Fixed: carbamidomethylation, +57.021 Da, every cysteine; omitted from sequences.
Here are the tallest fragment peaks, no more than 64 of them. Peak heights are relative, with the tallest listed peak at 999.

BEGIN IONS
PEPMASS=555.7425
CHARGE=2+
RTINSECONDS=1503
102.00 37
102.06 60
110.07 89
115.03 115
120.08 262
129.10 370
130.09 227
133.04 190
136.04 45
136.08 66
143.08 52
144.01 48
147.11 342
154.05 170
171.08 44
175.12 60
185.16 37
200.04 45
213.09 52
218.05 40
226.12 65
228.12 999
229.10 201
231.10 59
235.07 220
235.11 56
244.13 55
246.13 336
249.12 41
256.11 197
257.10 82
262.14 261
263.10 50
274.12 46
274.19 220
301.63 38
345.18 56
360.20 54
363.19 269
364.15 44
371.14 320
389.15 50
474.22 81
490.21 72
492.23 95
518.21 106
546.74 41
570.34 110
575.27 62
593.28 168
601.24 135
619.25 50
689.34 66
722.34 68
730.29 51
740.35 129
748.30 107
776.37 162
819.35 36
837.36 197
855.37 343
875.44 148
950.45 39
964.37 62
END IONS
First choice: CLD(-h2o)FTETDK [probable]
PTMs: dehydration on D3
Calculated monoisotopic mass: 1109.4699 Da
Bond coverage: 8 of 8
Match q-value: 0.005
Stretches of unproven order: none
Annotated peaks:
ion	m/z
y1	147.11
y2	262.14
y3	363.19
y4	492.23
y5	593.28
y6	740.35
y7	837.36
y8	950.45
b2	274.12
b3	371.14
b4	518.21
b5	619.25
b6	748.30
b8	964.37
y1-H2O	129.10
y1-NH3	130.09
y2-H2O	244.13
y3-H2O	345.18
y4-H2O	474.22
y5-H2O	575.27
y6-H2O	722.34
y7-H2O	819.35
b2-H2O	256.11
b5-H2O	601.24
b6-H2O	730.29
a1	133.04
a2	246.13
a4	490.21
parent-H2O 2+	546.74
TE-H2O internal	213.09
TE internal	231.10
FT internal	249.12
immonium E	102.06
immonium F	120.08

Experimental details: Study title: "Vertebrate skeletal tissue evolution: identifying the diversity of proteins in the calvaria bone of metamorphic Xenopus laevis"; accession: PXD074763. organism=Xenopus laevis. Conditions of this sample: material: calvaria bone (frontoparietal); time: stage NF60 (metamorphic tadpole). The sample was digested using trypsin. Note that the data were acquired on Q Exactive HF-X with HCD fragmentation.